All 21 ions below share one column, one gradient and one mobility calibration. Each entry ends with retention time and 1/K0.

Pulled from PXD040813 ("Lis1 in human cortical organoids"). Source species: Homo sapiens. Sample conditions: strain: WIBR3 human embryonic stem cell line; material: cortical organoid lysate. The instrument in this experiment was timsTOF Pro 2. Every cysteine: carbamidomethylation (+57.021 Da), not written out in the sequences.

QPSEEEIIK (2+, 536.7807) RT 21.4 min; 1/K0 = 0.857
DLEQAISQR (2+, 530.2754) RT 31.7 min; 1/K0 = 0.828
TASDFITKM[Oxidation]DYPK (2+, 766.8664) RT 32.2 min; 1/K0 = 1.025
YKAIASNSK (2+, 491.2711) RT 3.5 min; 1/K0 = 0.819
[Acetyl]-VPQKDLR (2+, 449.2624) RT 32.3 min; 1/K0 = 0.782
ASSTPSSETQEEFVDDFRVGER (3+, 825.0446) RT 50.7 min; 1/K0 = 0.992
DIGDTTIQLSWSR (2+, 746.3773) RT 60.9 min; 1/K0 = 0.966
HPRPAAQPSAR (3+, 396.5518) RT 3.4 min; 1/K0 = 0.749
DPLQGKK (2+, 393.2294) RT 0.7 min; 1/K0 = 0.710
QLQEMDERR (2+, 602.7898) RT 8.3 min; 1/K0 = 0.890
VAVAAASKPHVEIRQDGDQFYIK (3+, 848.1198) RT 43.0 min; 1/K0 = 1.042
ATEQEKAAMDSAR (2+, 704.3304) RT 7.8 min; 1/K0 = 0.965
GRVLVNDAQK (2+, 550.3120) RT 6.6 min; 1/K0 = 0.849
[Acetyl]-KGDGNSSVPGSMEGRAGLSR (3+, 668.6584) RT 35.4 min; 1/K0 = 0.862
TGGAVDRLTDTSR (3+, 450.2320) RT 15.5 min; 1/K0 = 0.720
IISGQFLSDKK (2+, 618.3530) RT 27.0 min; 1/K0 = 0.928
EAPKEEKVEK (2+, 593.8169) RT 0.1 min; 1/K0 = 0.868
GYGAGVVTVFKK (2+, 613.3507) RT 34.5 min; 1/K0 = 0.941
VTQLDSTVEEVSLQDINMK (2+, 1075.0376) RT 64.3 min; 1/K0 = 1.160
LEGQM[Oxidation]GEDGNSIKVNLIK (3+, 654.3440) RT 39.1 min; 1/K0 = 0.920
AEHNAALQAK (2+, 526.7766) RT 3.6 min; 1/K0 = 0.851